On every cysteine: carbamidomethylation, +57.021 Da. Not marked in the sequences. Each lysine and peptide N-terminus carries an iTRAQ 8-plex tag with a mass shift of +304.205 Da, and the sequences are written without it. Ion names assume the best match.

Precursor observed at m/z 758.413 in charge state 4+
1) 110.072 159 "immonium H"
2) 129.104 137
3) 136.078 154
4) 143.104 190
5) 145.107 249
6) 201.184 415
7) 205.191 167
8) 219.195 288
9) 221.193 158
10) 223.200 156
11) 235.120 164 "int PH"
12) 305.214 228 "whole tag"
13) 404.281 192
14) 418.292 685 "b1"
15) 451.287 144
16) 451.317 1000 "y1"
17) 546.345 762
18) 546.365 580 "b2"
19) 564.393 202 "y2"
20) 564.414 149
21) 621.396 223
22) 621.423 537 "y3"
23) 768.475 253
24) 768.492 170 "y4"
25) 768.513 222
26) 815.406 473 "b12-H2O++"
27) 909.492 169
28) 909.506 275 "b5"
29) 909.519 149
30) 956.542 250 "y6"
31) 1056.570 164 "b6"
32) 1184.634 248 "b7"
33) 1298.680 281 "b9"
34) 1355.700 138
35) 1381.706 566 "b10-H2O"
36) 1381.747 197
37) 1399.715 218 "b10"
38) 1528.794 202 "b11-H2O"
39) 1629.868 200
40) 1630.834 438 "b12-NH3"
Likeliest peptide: LQPHEFQGGTFTISNLGMFGIK (99%)
Formula: C125[13C]14H216N34[15N]2O37S
Calculated mass: 3029.6258 Da
Species: Felis catus
Observed mass: 3029.623 Da
Residues whose order the peaks leave open: P3-E5, F11-L16, G17-M18

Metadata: Derived from Felis catus. Recorded for this sample: time: 7 days post-infection. Cleaved with trypsin. Source instrument: TripleTOF 5600.